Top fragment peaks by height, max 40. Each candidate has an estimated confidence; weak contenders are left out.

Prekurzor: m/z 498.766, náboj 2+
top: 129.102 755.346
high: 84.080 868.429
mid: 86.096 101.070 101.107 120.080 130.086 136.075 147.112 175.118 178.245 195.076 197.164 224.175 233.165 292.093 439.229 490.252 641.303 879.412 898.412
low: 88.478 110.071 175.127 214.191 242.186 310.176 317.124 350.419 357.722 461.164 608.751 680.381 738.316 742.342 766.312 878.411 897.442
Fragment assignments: imm K-NH3 at 84.08, imm L/I at 86.10, a1 at 101.11, imm Y at 136.08, y1 at 175.12, a2 at 214.19, b2-H2O at 224.18, b2 at 242.19, internal-NW[Oxidation] at 317.12, y3 at 439.23, precursor-NH3 2+ at 490.25, y4 at 641.30, y5-NH3 at 738.32, y5 at 755.35, y6 at 868.43
First choice: KINW[Oxidation]YTR (very likely, 90%)
PTMs: oxidation on W4
Precursor neutral mass: 995.517 Da

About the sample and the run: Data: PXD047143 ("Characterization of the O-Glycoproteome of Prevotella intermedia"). Sample organism: Prevotella intermedia ATCC 25611 = DSM 20706. Conditions of this sample: strain: ATCC 25611. The proteins were cleaved with trypsin. Instrument: Orbitrap Fusion Lumos.